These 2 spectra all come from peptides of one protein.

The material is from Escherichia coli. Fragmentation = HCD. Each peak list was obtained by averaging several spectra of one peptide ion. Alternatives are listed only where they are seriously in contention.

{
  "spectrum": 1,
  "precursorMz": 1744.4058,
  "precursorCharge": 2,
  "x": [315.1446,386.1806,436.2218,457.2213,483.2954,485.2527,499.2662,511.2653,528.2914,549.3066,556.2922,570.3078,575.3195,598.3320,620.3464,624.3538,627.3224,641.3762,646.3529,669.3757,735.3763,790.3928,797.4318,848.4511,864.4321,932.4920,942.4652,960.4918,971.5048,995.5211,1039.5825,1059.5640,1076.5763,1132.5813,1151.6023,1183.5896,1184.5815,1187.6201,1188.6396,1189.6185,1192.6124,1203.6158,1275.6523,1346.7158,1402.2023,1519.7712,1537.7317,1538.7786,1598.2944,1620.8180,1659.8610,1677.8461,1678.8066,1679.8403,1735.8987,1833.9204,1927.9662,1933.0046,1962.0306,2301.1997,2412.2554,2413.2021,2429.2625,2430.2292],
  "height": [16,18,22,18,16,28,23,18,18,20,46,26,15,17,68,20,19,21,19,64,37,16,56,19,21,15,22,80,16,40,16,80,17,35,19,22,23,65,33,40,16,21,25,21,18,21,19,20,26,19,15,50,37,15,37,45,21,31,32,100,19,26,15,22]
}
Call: AVGWAALQYVQPGTIVGVGTGSTAAHFIDALGTMK
Posterior probability: 0.99
Other candidates: none
Peak assignments:
ion	m/z
internal GWA	315.1446
internal GWAA	386.1806
y4	436.2218
b5	485.2527
a6	528.2914
y5	549.3066
b6	556.2922
y6	620.3464
a7	641.3762
b7	669.3757
y7	735.3763
b8	797.4318
y8	848.4511
a9	932.4920
b9-H2O	942.4652
b9	960.4918
y9	995.5211
b10	1059.5640
y10	1132.5813
b11	1187.6201
b11 isotope	1188.6396
y11	1203.6158
y15	1519.7712
b15-NH3	1538.7786
y16	1620.8180
y17-H2O	1659.8610
y17	1677.8461
prec-NH3++	1735.8987
y19	1833.9204
y20	1933.0046
y24	2301.1997
y25-NH3	2412.2554
y25	2429.2625
y25 isotope	2430.2292

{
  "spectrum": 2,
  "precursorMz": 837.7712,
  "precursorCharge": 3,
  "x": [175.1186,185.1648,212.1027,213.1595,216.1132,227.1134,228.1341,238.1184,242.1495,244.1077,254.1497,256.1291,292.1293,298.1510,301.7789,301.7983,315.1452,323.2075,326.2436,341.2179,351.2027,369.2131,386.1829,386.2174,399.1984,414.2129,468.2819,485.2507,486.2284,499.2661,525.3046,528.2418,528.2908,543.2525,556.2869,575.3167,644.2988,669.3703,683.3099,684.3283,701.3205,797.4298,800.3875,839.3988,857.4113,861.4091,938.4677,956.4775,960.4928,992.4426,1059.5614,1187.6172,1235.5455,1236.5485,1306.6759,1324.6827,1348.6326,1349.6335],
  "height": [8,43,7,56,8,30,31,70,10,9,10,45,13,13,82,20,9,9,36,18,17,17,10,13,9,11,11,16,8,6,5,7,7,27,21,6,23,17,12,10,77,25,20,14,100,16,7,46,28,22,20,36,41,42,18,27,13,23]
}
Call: AVGWAALQYVQPGTIVGVGTGSTAAH
Posterior probability: 0.99
Other candidates: none
Peak assignments:
ion	m/z
internal IV-CO	185.1648
internal IV	213.1595
internal GW-CO	216.1132
y2	227.1134
b3	228.1341
internal PGT-H2O	238.1184
internal LQ	242.1495
internal GW	244.1077
internal PGT	256.1291
internal QY	292.1293
y3	298.1510
internal GWA	315.1452
internal PGTI	369.2131
internal GWAA	386.1829
a4	386.2174
y4	399.1984
b4	414.2129
internal PGTIV	468.2819
b5	485.2507
y5	486.2284
internal PGTIVG	525.3046
a6	528.2908
y6	543.2525
b6	556.2869
y7	644.2988
b7	669.3703
y8-H2O	683.3099
y8	701.3205
b8	797.4298
y9	800.3875
y10-H2O	839.3988
y10	857.4113
y11-H2O	938.4677
y11	956.4775
b9	960.4928
b10	1059.5614
b11	1187.6172
y15-H2O	1306.6759
y15	1324.6827

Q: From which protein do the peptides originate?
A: Ribose-5-phosphate isomerase A (rpiA, P0A7Z0).

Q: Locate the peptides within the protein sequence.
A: AVGWAALQYVQPGTIVGVGTGSTAAH (9-34), AVGWAALQYVQPGTIVGVGTGSTAAHFIDALGTMK (9-43).

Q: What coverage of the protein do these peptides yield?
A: 35 of the 219 residues, or 16%.